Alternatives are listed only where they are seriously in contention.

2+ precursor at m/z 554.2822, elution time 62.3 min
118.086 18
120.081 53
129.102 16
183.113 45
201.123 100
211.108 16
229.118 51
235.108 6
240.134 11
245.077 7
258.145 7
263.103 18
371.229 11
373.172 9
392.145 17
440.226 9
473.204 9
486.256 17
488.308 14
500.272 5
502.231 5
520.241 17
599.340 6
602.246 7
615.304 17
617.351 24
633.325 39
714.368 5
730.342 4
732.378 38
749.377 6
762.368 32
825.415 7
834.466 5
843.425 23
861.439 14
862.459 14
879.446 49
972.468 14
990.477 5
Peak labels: 201.123 a2, 120.081 immonium F, 229.118 b2, 879.446 y7, 732.378 y6, 617.351 y5, 843.425 b7-H2O, 118.086 y1, 263.103 internal FD, 392.145 internal FDE, 486.256 internal DEKI, 520.241 internal FDEK, 211.108 b2-H2O, 861.439 b7, 488.308 y4, 972.468 b8-H2O, 371.229 internal EKI, 240.134 internal EK-H2O, 440.226 y7²⁺, 473.204 b4-H2O, 373.172 internal DEK, 602.246 b5-H2O, 245.077 internal DE, 258.145 internal EK, 235.108 internal FD-CO, 599.340 y5-H2O, 500.272 internal EKIE, 714.368 y6-H2O, 990.477 b8, 730.342 b6-H2O
First choice: EVFDEKIEV
Confidence: high
Error: +0.3 ppm
Explained intensity: 76%
Bonds covered: 6 of 8
Protein: A-kinase anchor protein 12 (AKAP12, Q02952)
Position in protein: 402-410
Precursor neutral mass: 1106.550 Da
Order taken from the database: E1-V2, K6-I7

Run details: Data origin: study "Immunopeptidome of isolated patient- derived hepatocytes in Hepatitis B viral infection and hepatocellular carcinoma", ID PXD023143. The sample material stems from Homo sapiens. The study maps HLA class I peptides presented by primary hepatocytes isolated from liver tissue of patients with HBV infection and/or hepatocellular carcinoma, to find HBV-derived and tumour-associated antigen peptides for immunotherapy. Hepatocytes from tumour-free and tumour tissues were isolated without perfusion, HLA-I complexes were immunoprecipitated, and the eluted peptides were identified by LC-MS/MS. Conditions of this sample: extract: HLA-I bound peptides (immunoprecipitation). Keep in mind that nobody digested this sample with a protease before measuring it. How were the spectra acquired? On Orbitrap Fusion Lumos, using HCD.